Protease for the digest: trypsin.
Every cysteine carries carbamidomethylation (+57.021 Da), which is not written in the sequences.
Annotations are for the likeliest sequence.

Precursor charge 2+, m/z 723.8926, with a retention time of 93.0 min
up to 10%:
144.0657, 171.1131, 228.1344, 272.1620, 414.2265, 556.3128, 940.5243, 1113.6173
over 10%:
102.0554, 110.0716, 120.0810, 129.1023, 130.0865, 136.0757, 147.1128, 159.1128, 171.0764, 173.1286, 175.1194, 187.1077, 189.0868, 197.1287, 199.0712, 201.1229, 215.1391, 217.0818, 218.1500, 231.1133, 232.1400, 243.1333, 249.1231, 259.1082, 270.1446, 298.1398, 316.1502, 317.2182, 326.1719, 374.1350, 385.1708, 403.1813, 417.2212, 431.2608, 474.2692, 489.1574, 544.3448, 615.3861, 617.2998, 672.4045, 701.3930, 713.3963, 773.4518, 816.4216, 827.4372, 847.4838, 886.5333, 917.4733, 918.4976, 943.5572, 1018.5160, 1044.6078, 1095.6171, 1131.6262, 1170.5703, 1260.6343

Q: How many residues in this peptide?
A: The peptide is 15 residues long.

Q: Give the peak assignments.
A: y1 (147.1128), y2 (218.1500), y3 (317.2182), y4 (431.2608), y5 (544.3448), y6 (615.3861), y7 (672.4045), y8 (773.4518), y9 (886.5333), y10 (943.5572), y11 (1044.6078), y12 (1131.6262), b2 (217.0818), b3 (316.1502), b4 (403.1813), y1-H2O (129.1023), y1-NH3 (130.0865), y2-NH3 (201.1229), y12-H2O (1113.6173), b2-H2O (199.0712), b3-H2O (298.1398), b4-H2O (385.1708), a2 (189.0868), VS-CO internal (159.1128), GL internal (171.1131), VS internal (187.1077), LT-H2O internal (197.1287), LT internal (215.1391), LN internal (228.1344), TGL internal (272.1620)

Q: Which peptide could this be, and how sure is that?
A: DTVSTGLTGALNVAK (prob. 99%)

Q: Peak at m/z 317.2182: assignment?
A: Peak at m/z 317.2182, assigned y3: the last 3 residues (VAK), charge 1+.

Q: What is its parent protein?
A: Perilipin-4 (Plin4, A0A571BEC9), residues 627 to 641.

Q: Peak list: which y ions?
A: y1, y2, y3, y4, y5, y6, y7, y8, y9, y10, y11 and y12.

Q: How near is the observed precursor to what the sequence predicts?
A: The theoretical m/z is 723.8936, which gives an error of -1.3 ppm.